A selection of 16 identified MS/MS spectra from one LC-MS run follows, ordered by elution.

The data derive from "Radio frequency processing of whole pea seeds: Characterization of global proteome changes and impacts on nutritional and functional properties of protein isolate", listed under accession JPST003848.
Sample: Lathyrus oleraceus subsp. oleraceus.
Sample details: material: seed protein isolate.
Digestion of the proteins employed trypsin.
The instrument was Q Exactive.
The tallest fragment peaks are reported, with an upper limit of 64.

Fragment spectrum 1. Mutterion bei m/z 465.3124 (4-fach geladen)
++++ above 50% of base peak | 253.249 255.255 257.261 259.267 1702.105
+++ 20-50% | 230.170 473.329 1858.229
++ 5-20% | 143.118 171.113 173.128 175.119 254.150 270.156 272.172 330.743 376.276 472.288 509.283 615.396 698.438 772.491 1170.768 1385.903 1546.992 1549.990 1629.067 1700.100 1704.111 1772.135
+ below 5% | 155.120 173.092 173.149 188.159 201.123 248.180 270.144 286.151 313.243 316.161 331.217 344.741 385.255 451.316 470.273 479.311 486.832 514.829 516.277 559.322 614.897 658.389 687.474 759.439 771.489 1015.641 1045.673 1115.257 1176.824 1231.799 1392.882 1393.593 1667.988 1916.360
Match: [+229.1629]-TK[+229.1629]PTAAK[+229.1629]PK[+229.1629], 90%
Molecular formula: C74[13C]16H156N16[15N]4O20
Fragment assignments:
| m/z | ion |
|---|---|
| 230.170 | cleaved tag |
| 1858.229 | parent |
| 473.329 | y2 |
| 1170.768 | y7 |
| 1385.903 | b7 |
| 376.276 | y1 |
| 331.217 | b1 |
| 344.741 | b2(2+) |
| 514.829 | b6(2+) |
| 451.316 | y4(2+) |
| 486.832 | y5(2+) |
| 479.311 | b5(2+) |

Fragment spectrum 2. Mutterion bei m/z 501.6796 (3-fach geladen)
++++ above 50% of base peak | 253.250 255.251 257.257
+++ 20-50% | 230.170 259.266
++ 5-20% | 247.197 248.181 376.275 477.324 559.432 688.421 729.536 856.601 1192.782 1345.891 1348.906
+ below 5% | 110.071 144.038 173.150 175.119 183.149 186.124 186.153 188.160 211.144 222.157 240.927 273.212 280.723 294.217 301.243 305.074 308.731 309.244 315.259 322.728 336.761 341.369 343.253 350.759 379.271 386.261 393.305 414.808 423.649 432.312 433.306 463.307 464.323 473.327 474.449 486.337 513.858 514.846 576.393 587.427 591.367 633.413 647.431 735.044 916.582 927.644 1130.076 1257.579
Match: [+229.1629]-K[+229.1629]GLVAVTK[+229.1629], 99%
Molecular formula: C61[13C]12H130N13[15N]3O16
Source protein: Endoplasmic reticulum transmembrane protein (KIW84_070297, A0A9D4VGC5)
Fragment assignments:
| m/z | ion |
|---|---|
| 230.170 | cleaved tag |
| 729.536 | a3 |
| 856.601 | b4 |
| 376.275 | y1 |
| 559.432 | a1 |
| 477.324 | y2 |
| 379.271 | b3(2+) |
| 587.427 | b1 |
| 464.323 | b5(2+) |
| 322.728 | b2(2+) |
| 576.393 | y3 |
| 647.431 | y4 |
| 927.644 | b5 |
| 294.217 | b1(2+) |
| 513.858 | b6(2+) |

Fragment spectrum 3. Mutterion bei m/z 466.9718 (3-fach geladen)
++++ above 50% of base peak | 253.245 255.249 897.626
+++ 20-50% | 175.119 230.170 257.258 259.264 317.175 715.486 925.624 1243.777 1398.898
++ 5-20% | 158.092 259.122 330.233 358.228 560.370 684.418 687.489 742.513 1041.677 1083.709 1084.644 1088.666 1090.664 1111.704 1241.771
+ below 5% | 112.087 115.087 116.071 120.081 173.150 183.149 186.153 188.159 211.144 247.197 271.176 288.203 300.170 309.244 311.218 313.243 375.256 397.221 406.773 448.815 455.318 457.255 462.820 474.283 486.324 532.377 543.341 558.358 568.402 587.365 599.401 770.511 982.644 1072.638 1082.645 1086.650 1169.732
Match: [+229.1629]-QK[+229.1629]PIWLR, 99%
Molecular formula: C61[13C]8H113N15[15N]2O13
Fragment assignments:
| m/z | ion |
|---|---|
| 897.626 | a4 |
| 230.170 | cleaved tag |
| 925.624 | b4 |
| 1398.898 | parent |
| 175.119 | y1 |
| 715.486 | b2 |
| 1083.709 | a5 |
| 684.418 | y5 |
| 687.489 | a2 |
| 1111.704 | b5 |
| 358.228 | b1 |
| 330.233 | a1 |
| 158.092 | y1-NH3 |
| 1041.677 | y6 |
| 474.283 | y3 |
| 406.773 | b3(2+) |
| 397.221 | internal PIW |
| 457.255 | y3-NH3 |
| 112.087 | immonium R-NH3 |
| 568.402 | internal K[+229.1629]PI |
| 271.176 | y2-NH3 |
| 288.203 | y2 |
| 587.365 | y4 |

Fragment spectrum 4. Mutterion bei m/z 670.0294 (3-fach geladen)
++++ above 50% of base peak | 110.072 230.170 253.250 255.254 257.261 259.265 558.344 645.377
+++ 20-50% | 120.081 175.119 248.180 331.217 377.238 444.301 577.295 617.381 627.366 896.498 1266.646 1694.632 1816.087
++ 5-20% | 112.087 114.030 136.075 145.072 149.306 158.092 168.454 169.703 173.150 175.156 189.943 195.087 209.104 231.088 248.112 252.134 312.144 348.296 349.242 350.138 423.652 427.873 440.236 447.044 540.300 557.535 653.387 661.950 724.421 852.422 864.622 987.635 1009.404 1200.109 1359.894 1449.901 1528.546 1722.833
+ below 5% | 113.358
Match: [+229.1629]-TINSPPGLFFQHAGHR, 99%
Molecular formula: C89[13C]4H139N26[15N]O23
Source protein: FVE (FVE, Q52ZH8)
Fragment assignments:
| m/z | ion |
|---|---|
| 230.170 | cleaved tag |
| 558.344 | b3 |
| 645.377 | b4 |
| 110.072 | immonium H |
| 120.081 | immonium F |
| 175.119 | y1 |
| 896.498 | b7 |
| 617.381 | a4 |
| 444.301 | b2 |
| 627.366 | b4-H2O |
| 331.217 | b1 |
| 577.295 | y5 |
| 1266.646 | y11 |
| 440.236 | y4 |
| 852.422 | y7 |
| 724.421 | b5-H2O |
| 252.134 | internal PPG |
| 112.087 | immonium R-NH3 |
| 158.092 | y1-NH3 |

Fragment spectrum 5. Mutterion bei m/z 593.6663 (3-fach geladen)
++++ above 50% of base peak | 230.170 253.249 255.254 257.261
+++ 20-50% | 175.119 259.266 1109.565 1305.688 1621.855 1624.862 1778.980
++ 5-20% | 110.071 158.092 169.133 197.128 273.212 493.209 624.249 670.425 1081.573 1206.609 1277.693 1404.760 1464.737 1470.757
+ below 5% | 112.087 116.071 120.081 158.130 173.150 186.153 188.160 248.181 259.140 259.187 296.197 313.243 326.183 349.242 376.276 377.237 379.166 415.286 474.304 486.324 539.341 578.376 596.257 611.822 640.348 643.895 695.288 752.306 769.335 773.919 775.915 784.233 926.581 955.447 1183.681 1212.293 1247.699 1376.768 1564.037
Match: [+229.1629]-C[+45.9877]NMAGK[+229.1629]PVVVTR, 90%
Source protein: Pyruvate kinase (KIW84_064783, A0A9D5A6L6)
Fragment assignments:
| m/z | ion |
|---|---|
| 230.170 | cleaved tag |
| 1109.565 | b6 |
| 1305.688 | b8 |
| 175.119 | y1 |
| 1778.980 | parent |
| 1277.693 | a8 |
| 670.425 | y6 |
| 1081.573 | a6 |
| 493.209 | b2 |
| 1404.760 | b9 |
| 624.249 | b3 |
| 158.092 | y1-NH3 |
| 1206.609 | b7 |
| 296.197 | internal PVV |
| 379.166 | b1 |
| 474.304 | y4 |
| 259.140 | y2-NH3 |
| 1376.768 | a9 |
| 695.288 | b4 |
| 112.087 | immonium R-NH3 |
| 596.257 | a3 |
| 578.376 | y9(2+) |
| 752.306 | b5 |
| 486.324 | internal AGK[+229.1629] |
| 643.895 | y10(2+) |

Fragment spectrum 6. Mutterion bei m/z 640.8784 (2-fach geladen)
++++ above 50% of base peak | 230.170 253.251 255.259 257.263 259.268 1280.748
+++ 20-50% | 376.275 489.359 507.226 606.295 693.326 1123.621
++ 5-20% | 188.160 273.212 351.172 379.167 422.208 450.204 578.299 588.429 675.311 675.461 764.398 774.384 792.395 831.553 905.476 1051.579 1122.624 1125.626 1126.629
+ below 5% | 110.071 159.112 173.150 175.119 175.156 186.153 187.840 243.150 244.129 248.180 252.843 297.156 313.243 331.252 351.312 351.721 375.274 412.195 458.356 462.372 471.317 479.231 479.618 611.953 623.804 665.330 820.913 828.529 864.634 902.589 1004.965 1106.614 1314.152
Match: [+229.1629]-C[+45.9877]AGVSVLK[+229.1629], 90%
Fragment assignments:
| m/z | ion |
|---|---|
| 230.170 | cleaved tag |
| 1280.748 | parent |
| 693.326 | b5 |
| 507.226 | b3 |
| 606.295 | b4 |
| 376.275 | y1 |
| 489.359 | y2 |
| 379.167 | b1 |
| 675.461 | y4 |
| 792.395 | b6 |
| 578.299 | a4 |
| 450.204 | b2 |
| 422.208 | a2 |
| 351.172 | a1 |
| 588.429 | y3 |
| 831.553 | y6 |
| 774.384 | b6-H2O |
| 764.398 | a6 |
| 905.476 | b7 |
| 675.311 | b5-H2O |
| 665.330 | a5 |
| 479.231 | a3 |
| 902.589 | y7 |
| 244.129 | internal GVS |

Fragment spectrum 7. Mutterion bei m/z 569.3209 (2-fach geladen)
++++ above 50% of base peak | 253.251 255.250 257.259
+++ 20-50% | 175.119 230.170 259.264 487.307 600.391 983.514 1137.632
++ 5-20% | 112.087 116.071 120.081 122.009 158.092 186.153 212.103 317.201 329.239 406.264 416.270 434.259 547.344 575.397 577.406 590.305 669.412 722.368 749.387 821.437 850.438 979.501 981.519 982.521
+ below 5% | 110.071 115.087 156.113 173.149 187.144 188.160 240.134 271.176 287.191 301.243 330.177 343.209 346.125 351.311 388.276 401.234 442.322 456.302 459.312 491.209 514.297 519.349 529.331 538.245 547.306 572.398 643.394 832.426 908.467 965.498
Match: [+229.1629]-SVALC[+45.9877]TLR, 90%
Source protein: argininosuccinate lyase (KIW84_051596, A0A9D5AG87)
Fragment assignments:
| m/z | ion |
|---|---|
| 487.307 | b3 |
| 230.170 | cleaved tag |
| 175.119 | y1 |
| 1137.632 | parent |
| 600.391 | b4 |
| 749.387 | b5 |
| 416.270 | b2 |
| 158.092 | y1-NH3 |
| 317.201 | b1 |
| 850.438 | b6 |
| 821.437 | y7 |
| 112.087 | immonium R-NH3 |
| 722.368 | y6 |
| 271.176 | y2-NH3 |
| 832.426 | b6-H2O |
| 388.276 | a2 |
| 572.398 | a4 |
| 459.312 | a3 |
| 538.245 | y4 |

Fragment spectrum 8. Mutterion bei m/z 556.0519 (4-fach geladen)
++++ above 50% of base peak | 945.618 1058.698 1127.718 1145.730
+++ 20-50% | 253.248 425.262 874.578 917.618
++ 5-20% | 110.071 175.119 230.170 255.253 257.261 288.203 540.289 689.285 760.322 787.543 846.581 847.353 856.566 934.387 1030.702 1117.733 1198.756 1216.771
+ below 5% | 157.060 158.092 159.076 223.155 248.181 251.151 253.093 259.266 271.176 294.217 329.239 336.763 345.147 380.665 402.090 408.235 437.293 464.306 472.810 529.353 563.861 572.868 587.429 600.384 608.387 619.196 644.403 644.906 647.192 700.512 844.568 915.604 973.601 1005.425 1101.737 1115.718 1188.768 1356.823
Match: [+229.1629]-K[+229.1629]LSSALSAASSAC[+45.9877]DHIR, 90%
Fragment assignments:
| m/z | ion |
|---|---|
| 945.618 | b5 |
| 1127.718 | b7-H2O |
| 1145.730 | b7 |
| 1058.698 | b6 |
| 917.618 | a5 |
| 874.578 | b4 |
| 425.262 | y3 |
| 1030.702 | a6 |
| 1198.756 | b8-H2O |
| 846.581 | a4 |
| 1216.771 | b8 |
| 175.119 | y1 |
| 689.285 | y5 |
| 230.170 | cleaved tag |
| 110.071 | immonium H |
| 787.543 | b3 |
| 847.353 | y7 |
| 1117.733 | a7 |
| 934.387 | y8 |
| 760.322 | y6 |
| 540.289 | y4 |
| 856.566 | b4-H2O |
| 288.203 | y2 |
| 402.090 | internal C[+45.9877]DH |
| 1005.425 | y9 |
| 159.076 | internal SA |
| 1356.823 | b10-H2O |
| 408.235 | y3-NH3 |
| 1188.768 | a8 |
| 251.151 | internal HI |
| 700.512 | b2 |
| 223.155 | internal HI-CO |
| 464.306 | b5-H2O(2+) |
| 345.147 | y5(2+) |
| 253.093 | internal DH |
| 294.217 | b1(2+) |
| 380.665 | y6(2+) |
| 587.429 | b1 |
| 158.092 | y1-NH3 |
| 644.403 | b9(2+) |
| 271.176 | y2-NH3 |

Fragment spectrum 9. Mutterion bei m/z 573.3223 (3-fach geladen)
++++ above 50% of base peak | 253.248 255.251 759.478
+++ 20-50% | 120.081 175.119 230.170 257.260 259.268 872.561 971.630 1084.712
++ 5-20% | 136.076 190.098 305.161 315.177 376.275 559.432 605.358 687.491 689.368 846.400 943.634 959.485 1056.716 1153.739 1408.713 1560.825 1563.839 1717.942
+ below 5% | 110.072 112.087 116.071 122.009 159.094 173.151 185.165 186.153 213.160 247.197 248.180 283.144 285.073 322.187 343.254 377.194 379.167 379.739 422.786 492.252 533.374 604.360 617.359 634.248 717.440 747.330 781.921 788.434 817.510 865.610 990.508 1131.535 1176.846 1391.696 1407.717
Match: [+229.1629]-K[+229.1629]GDIVLC[+45.9877]YFR, 90%
Fragment assignments:
| m/z | ion |
|---|---|
| 759.478 | b3 |
| 971.630 | b5 |
| 230.170 | cleaved tag |
| 872.561 | b4 |
| 1084.712 | b6 |
| 120.081 | immonium F |
| 175.119 | y1 |
| 136.076 | immonium Y |
| 959.485 | y7 |
| 943.634 | a5 |
| 305.161 | y2-NH3 |
| 1056.716 | a6 |
| 559.432 | a1 |
| 846.400 | y6 |
| 747.330 | y5 |
| 185.165 | internal IV-CO |
| 1131.535 | y9 |
| 213.160 | internal IV |
| 634.248 | y4 |
| 617.359 | b7(2+) |
| 322.187 | y2 |
| 112.087 | immonium R-NH3 |

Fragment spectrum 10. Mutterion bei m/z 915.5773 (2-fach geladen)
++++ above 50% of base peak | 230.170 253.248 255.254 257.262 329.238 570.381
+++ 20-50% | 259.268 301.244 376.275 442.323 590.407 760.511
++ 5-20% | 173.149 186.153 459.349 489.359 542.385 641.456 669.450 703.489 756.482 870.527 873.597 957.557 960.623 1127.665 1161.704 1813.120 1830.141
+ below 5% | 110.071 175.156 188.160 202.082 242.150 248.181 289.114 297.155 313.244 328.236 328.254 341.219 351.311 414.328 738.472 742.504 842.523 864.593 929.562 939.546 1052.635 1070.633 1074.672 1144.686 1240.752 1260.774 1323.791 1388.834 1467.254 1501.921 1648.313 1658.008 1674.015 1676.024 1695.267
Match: [+229.1629]-VLQVSNSLGLTLK[+229.1629], 99%
Molecular formula: C77[13C]8H150N18[15N]2O23
Source protein: hydroxyacylglutathione hydrolase (KIW84_021973, A0A9D5B4P6)
Fragment assignments:
| m/z | ion |
|---|---|
| 230.170 | cleaved tag |
| 570.381 | b3 |
| 329.238 | b1 |
| 442.323 | b2 |
| 376.275 | y1 |
| 301.244 | a1 |
| 590.407 | y3 |
| 760.511 | y5 |
| 1830.141 | parent |
| 489.359 | y2 |
| 669.450 | b4 |
| 957.557 | b7 |
| 542.385 | a3 |
| 1127.665 | b9 |
| 756.482 | b5 |
| 1161.704 | y9 |
| 870.527 | b6 |
| 703.489 | y4 |
| 960.623 | y7 |
| 641.456 | a4 |
| 873.597 | y6 |
| 242.150 | internal LQ |
| 414.328 | a2 |
| 929.562 | a7 |
| 939.546 | b7-H2O |
| 1074.672 | y8 |
| 1260.774 | y10 |
| 1501.921 | y12 |
| 1070.633 | b8 |
| 738.472 | b5-H2O |
| 202.082 | internal SN |
| 1144.686 | y9-NH3 |
| 1240.752 | b10 |
| 1388.834 | y11 |
| 289.114 | internal SNS |
| 742.504 | y5-H2O |
| 1323.791 | b11-H2O |
| 1052.635 | b8-H2O |
| 341.219 | internal LQV |

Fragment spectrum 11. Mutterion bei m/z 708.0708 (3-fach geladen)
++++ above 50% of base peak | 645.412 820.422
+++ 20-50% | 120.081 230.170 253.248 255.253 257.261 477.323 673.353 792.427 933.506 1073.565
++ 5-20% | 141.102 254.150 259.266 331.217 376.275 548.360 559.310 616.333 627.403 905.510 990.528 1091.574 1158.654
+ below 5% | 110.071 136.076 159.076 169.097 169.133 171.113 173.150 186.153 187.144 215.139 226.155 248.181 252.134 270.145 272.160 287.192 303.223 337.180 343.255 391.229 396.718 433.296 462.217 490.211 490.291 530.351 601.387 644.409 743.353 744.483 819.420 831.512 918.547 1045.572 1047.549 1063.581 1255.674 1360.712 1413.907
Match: [+229.1629]-TPMGGFLGTLSSVPATK[+229.1629], 99%
Molecular formula: C90[13C]8H162N20[15N]2O27S
Source protein: Aspartate transaminase aat1 (KIW84_020062, A0A9D4Y404)
Fragment assignments:
| m/z | ion |
|---|---|
| 645.412 | y4 |
| 820.422 | b6 |
| 673.353 | b5 |
| 933.506 | b7 |
| 230.170 | cleaved tag |
| 477.323 | y2 |
| 1073.565 | b9-H2O |
| 120.081 | immonium F |
| 792.427 | a6 |
| 990.528 | b8 |
| 376.275 | y1 |
| 548.360 | y3 |
| 331.217 | b1 |
| 1091.574 | b9 |
| 627.403 | y4-H2O |
| 254.150 | internal LGT-H2O |
| 616.333 | b4 |
| 905.510 | a7 |
| 141.102 | internal PA-CO |
| 559.310 | b3 |
| 169.097 | internal PA |
| 1063.581 | a9 |
| 303.223 | a1 |
| 744.483 | y5 |
| 918.547 | y7 |
| 159.076 | internal GT |
| 187.144 | internal TL-CO |
| 1360.712 | b12-H2O |
| 530.351 | y3-H2O |
| 272.160 | internal LGT |
| 270.145 | internal PAT |
| 252.134 | internal PAT-H2O |
| 171.113 | internal LG |
| 215.139 | internal TL |
| 490.211 | internal PMGGF |
| 831.512 | y6 |

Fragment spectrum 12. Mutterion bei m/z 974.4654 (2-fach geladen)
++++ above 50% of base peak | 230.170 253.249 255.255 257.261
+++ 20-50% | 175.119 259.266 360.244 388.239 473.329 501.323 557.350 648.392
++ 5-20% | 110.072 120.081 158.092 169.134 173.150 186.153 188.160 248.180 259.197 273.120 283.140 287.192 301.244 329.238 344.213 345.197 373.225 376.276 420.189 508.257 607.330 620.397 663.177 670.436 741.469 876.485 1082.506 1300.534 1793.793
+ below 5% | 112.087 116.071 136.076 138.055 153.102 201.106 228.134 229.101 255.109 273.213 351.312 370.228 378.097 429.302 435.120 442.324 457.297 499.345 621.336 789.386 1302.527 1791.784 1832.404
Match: [+229.1629]-GTLFPMC[+45.9877]GMNLAFDR, 90%
Fragment assignments:
| m/z | ion |
|---|---|
| 230.170 | cleaved tag |
| 388.239 | b2 |
| 501.323 | b3 |
| 175.119 | y1 |
| 648.392 | b4 |
| 473.329 | a3 |
| 360.244 | a2 |
| 120.081 | immonium F |
| 620.397 | a4 |
| 287.192 | b1 |
| 1300.534 | y11 |
| 508.257 | y4 |
| 259.197 | a1 |
| 158.092 | y1-NH3 |
| 420.189 | y3-NH3 |
| 273.120 | y2-NH3 |
| 876.485 | b6 |
| 1082.506 | b8 |
| 370.228 | b2-H2O |
| 112.087 | immonium R-NH3 |
| 435.120 | internal PMC[+45.9877]G |
| 378.097 | internal PMC[+45.9877] |
| 621.336 | y5 |

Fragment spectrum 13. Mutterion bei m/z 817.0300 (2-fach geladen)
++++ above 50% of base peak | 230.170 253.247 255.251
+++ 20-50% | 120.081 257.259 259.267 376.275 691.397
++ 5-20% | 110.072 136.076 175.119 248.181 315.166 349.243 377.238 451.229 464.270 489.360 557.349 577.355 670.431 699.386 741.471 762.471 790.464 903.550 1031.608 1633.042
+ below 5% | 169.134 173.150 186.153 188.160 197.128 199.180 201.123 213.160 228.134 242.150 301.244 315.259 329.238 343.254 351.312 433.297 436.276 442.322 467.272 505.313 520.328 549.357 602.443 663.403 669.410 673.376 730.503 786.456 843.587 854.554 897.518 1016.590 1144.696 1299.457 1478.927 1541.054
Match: [+229.1629]-FSINVLQLLK[+229.1629], 99%
Molecular formula: C72[13C]8H135N15[15N]2O18
Source protein: Signal recognition particle subunit SRP68 (KIW84_071030, A0A9D4VHR4)
Fragment assignments:
| m/z | ion |
|---|---|
| 230.170 | cleaved tag |
| 691.397 | b4 |
| 120.081 | immonium F |
| 376.275 | y1 |
| 1633.042 | parent |
| 464.270 | b2 |
| 790.464 | b5 |
| 1031.608 | b7 |
| 377.238 | b1 |
| 489.360 | y2 |
| 903.550 | b6 |
| 577.355 | b3 |
| 349.243 | a1 |
| 762.471 | a5 |
| 315.166 | internal SIN |
| 730.503 | y4 |
| 843.587 | y5 |
| 436.276 | a2 |
| 663.403 | a4 |
| 602.443 | y3 |
| 1144.696 | b8 |
| 549.357 | a3 |

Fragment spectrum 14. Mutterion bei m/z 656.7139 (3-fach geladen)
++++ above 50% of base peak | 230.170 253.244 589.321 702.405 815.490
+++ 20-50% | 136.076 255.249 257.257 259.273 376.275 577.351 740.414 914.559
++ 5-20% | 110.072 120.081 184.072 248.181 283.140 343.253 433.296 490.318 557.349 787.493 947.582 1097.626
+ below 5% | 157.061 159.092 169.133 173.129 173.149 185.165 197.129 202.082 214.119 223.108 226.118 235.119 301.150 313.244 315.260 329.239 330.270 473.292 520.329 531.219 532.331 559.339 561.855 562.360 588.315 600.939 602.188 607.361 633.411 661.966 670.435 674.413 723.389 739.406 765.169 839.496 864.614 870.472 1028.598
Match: [+229.1629]-LMDLIVNSLYSNK[+229.1629], 99%
Molecular formula: C83[13C]8H152N18[15N]2O25S
Fragment assignments:
| m/z | ion |
|---|---|
| 589.321 | b3 |
| 702.405 | b4 |
| 815.490 | b5 |
| 230.170 | cleaved tag |
| 577.351 | y3 |
| 740.414 | y4 |
| 136.076 | immonium Y |
| 376.275 | y1 |
| 914.559 | b6 |
| 490.318 | y2 |
| 343.253 | b1 |
| 283.140 | internal VNS-H2O |
| 184.072 | internal NS-H2O |
| 1097.626 | b8-H2O |
| 787.493 | a5 |
| 214.119 | internal VN |
| 202.082 | internal NS |
| 1028.598 | b7 |
| 315.260 | a1 |
| 674.413 | a4 |
| 739.406 | y11-NH3(2+) |
| 301.150 | internal VNS |
| 473.292 | y2-NH3 |
| 559.339 | y3-H2O |
| 723.389 | y4-NH3 |

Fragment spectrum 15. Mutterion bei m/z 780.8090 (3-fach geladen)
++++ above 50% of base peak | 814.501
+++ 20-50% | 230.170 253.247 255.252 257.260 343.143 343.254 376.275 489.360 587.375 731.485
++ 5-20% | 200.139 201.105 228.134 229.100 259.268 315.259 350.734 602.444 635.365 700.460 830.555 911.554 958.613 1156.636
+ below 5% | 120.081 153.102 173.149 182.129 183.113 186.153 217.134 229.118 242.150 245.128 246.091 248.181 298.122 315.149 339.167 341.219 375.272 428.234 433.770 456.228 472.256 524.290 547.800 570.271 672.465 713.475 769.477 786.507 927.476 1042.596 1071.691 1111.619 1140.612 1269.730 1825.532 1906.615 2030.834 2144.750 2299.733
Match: [+229.1629]-LPFLNPMNLLQVEILK[+229.1629], 99%
Molecular formula: C105[13C]8H188N22[15N]2O26S
Source protein: phosphoenolpyruvate carboxylase (KIW84_064879, A0A9D4WDV9)
Fragment assignments:
| m/z | ion |
|---|---|
| 814.501 | b5 |
| 376.275 | y1 |
| 230.170 | cleaved tag |
| 489.360 | y2 |
| 343.254 | b1 |
| 343.143 | internal NPM |
| 587.375 | b3 |
| 731.485 | y4 |
| 700.460 | b4 |
| 602.444 | y3 |
| 830.555 | y5 |
| 911.554 | b6 |
| 1156.636 | b8 |
| 200.139 | internal LN-CO |
| 228.134 | internal LN |
| 315.259 | a1 |
| 958.613 | y6 |
| 229.100 | internal PM |
| 201.105 | internal PM-CO |
| 472.256 | internal PFLN |
| 672.465 | a4 |
| 1042.596 | b7 |
| 456.228 | internal LNPM |
| 786.507 | a5 |
| 242.150 | internal LQ |
| 120.081 | immonium F |
| 229.118 | internal VE |
| 245.128 | internal PF |
| 1071.691 | y7 |
| 341.219 | internal NLL |
| 713.475 | y4-H2O |
| 246.091 | internal MN |
| 1269.730 | b9 |
| 217.134 | internal PF-CO |

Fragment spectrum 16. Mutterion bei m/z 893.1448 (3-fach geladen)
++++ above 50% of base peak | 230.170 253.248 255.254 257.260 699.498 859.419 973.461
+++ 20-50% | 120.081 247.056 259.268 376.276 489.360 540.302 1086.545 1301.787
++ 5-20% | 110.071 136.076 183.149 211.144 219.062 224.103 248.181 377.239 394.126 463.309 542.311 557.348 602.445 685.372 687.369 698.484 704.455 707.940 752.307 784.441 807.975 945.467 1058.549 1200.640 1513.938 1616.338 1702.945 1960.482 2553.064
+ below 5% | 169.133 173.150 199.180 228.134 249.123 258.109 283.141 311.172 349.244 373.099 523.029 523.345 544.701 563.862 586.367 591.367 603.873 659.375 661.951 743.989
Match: [+229.1629]-FYFGDNILPC[+45.9877]FESGIPLLK[+229.1629], 90%
Source protein: ribose-phosphate diphosphokinase (KIW84_023083, A0A9D5BBP3)
Fragment assignments:
| m/z | ion |
|---|---|
| 699.498 | y4 |
| 973.461 | b6 |
| 230.170 | cleaved tag |
| 859.419 | b5 |
| 376.276 | y1 |
| 489.360 | y2 |
| 120.081 | immonium F |
| 1086.545 | b7 |
| 247.056 | internal PC[+45.9877] |
| 540.302 | b2 |
| 183.149 | internal LP-CO |
| 602.445 | y3 |
| 377.239 | b1 |
| 219.062 | internal PC[+45.9877]-CO |
| 1058.549 | a7 |
| 211.144 | internal LP |
| 945.467 | a6 |
| 687.369 | b3 |
| 136.076 | immonium Y |
| 394.126 | internal PC[+45.9877]F |
| 659.375 | a3 |
| 228.134 | internal NI |
| 349.244 | a1 |